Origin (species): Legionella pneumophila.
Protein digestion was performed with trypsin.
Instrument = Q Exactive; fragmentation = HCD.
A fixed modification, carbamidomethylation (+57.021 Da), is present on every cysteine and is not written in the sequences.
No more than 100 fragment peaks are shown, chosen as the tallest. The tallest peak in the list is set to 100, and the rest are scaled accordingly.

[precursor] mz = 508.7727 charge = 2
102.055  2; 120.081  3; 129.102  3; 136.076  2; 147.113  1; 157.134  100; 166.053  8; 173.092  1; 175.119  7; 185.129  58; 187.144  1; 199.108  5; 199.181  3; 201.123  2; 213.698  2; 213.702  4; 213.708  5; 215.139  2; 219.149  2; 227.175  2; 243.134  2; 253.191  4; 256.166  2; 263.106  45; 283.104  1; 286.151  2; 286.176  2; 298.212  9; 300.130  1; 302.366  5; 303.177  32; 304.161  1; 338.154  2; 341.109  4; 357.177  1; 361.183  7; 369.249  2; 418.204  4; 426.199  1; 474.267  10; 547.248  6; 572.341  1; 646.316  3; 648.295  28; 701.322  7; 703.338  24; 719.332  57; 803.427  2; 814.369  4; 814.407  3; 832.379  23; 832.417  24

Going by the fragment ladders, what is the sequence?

The precursor, m/z 508.7727 with charge state 2+, has neutral mass 1015.531 Da.

y series, C-terminal end first, starting from the mass of water plus a proton (19.018):
y1 175.119: +156.101 = R
y2 303.177: +128.058 = Q
y3 418.204: +115.027 = D
y4 547.248: +129.044 = E
y5 648.295: +101.047 = T
y6 719.332: +71.037 = A
y7 832.417: +113.085 = L/I
Intact peptide (MH+) less the final y ion: 184.12 = a gap that fits A + L/I (order open)

b ladder, starting at 1.007 for a proton, read from the N-terminus:
b2 185.129: +184.122 = a gap that fits A + L/I (order open)
b3 298.212: +113.083 = L/I
b4 369.249: +71.037 = A

What the steps support is (184.122 Da)LATEDQR; they leave the rest open. Any L could be I.

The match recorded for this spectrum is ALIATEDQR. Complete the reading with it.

AL accounts for the 184.122 gap (calc. 184.121).
The peptide's calculated mass is 1015.530 Da.

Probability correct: 99%
Peak labels:
157.134  a2
185.129  b2
719.332  y6
303.177  y2
648.295  y5
832.417  y7
298.212  b3
175.119  y1
701.322  y6-H2O
547.248  y4
418.204  y3
199.181  internal LI-CO
814.407  y7-H2O
102.055  immonium E
369.249  b4
286.151  y2-NH3
227.175  internal LI
286.176  internal IAT
173.092  internal AT